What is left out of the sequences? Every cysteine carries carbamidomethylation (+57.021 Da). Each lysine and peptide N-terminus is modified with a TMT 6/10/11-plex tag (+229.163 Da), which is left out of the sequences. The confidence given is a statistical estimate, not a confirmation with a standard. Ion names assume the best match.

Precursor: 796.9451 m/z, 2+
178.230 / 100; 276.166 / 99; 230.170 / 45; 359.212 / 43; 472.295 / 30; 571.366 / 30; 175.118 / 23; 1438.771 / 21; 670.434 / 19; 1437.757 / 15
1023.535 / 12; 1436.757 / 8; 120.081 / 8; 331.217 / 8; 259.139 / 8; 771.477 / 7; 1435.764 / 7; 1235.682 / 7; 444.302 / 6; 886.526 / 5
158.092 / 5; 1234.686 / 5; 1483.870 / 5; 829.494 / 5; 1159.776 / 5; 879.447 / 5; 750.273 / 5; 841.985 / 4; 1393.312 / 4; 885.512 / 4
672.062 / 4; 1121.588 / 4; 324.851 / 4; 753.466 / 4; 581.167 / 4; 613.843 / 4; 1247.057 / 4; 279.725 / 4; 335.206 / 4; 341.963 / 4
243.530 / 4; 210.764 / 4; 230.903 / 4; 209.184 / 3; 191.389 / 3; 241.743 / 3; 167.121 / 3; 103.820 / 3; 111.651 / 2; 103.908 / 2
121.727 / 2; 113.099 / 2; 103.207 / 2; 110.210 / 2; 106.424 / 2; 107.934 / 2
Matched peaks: {"276.166": "y2", "230.170": "cleaved tag", "359.212": "b1", "472.295": "b2", "571.366": "b3", "175.118": "y1", "670.434": "b4", "120.081": "Imm-F", "331.217": "a1", "259.139": "y2-NH3", "771.477": "b5", "1235.682": "y11 isotope", "444.302": "a2", "158.092": "y1-NH3", "1234.686": "y11", "885.512": "b6", "1121.588": "y10", "753.466": "b5-H2O"}
Best hit: ELVVTNLGFDTR (near certain)
Precursor error: -1.0 ppm | Matched intensity: 56% | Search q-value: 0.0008 | Neutral mass: 1591.876 Da | Order not shown by the fragments: L7-D10

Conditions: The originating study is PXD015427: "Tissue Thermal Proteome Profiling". Sample organism: Rattus norvegicus. The sample was digested using trypsin. MS/MS on Q Exactive, fragmentation by HCD.